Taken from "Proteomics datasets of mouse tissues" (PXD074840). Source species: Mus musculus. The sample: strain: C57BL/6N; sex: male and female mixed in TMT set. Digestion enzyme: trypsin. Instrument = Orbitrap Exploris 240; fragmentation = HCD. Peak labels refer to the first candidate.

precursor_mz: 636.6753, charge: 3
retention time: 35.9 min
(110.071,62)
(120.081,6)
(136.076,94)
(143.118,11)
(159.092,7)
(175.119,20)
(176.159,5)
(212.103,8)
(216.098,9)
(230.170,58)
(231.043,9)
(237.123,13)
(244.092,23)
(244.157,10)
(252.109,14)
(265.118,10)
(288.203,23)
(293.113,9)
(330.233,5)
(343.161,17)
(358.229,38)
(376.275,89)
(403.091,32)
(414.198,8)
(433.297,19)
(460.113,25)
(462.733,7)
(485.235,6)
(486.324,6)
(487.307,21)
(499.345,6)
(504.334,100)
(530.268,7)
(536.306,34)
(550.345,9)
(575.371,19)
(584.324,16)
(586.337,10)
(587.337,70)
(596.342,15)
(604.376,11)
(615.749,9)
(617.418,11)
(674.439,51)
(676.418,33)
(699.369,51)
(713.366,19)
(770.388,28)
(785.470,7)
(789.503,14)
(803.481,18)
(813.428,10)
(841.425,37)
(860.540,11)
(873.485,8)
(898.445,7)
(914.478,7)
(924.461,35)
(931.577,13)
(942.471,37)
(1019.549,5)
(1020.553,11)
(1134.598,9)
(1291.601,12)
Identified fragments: y1 at 376.275, y2 at 504.334, y3 at 617.418, y4 at 674.439, y5 at 803.481, b1 at 358.229, b3 at 584.324, b4 at 713.366, b5 at 770.388, b6 at 841.425, b7 at 942.471, b10 at 1291.601, y2-H2O at 486.324, y2-NH3 at 487.307, y2-NH3^2+ at 244.157, y5-H2O at 785.470, b7-H2O at 924.461, a1 at 330.233, a6 at 813.428, a7 at 914.478, internal TY-CO at 237.123, internal TY at 265.118, internal YE at 293.113, Imm-Y at 136.076, tag ion at 230.170
Top hit: (+229.16)-QPEEGATYEGIQK(+229.16)
Reliability: 99%
Lower-ranked matches: none
Formula: C78[13C]8H136N18[15N]2O28; Theoretical neutral mass: 1907.0042 Da; Matched intensity: 53%; Cleavages seen: 11 of 12; Precursor neutral mass: 1907.004 Da